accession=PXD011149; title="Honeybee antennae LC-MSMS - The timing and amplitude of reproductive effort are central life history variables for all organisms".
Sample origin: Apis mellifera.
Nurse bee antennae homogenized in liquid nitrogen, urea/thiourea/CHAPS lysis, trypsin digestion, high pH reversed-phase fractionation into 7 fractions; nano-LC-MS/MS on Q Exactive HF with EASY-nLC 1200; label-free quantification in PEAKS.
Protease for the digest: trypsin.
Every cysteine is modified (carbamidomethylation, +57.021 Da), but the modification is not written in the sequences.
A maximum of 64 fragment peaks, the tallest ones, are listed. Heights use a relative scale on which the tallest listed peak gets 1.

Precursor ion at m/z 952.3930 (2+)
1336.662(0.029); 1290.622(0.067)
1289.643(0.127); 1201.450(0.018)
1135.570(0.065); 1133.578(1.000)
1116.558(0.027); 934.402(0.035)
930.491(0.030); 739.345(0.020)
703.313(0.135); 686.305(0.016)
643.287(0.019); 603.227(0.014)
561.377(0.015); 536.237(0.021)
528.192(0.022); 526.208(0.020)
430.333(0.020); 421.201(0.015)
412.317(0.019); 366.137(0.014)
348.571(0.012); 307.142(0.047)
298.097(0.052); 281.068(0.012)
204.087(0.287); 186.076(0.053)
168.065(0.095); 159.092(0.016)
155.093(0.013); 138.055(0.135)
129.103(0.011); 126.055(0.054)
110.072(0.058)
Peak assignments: 307.142 is y2 +CK; 703.313 is y6; 298.097 is b2 +HC; 526.208 is b4 +ID; 1201.450 is b10; 129.103 is y1-H2O; 110.072 is Imm-H
Assignment: HCIDVDECATPANNCK
How sure: 0.90
Elemental formula: C74H118N24O29S3 | Monoisotopic mass: 1902.7659 Da | Intensity explained: 13% | Bond coverage: 4 of 15 | Protein: Fibrillin-2 (LOC100577456, A0A7M7MRJ5) | Order not fixed by the main ion series: H1-C2, I3-D4, V5-T10, P11-N14, C15-K16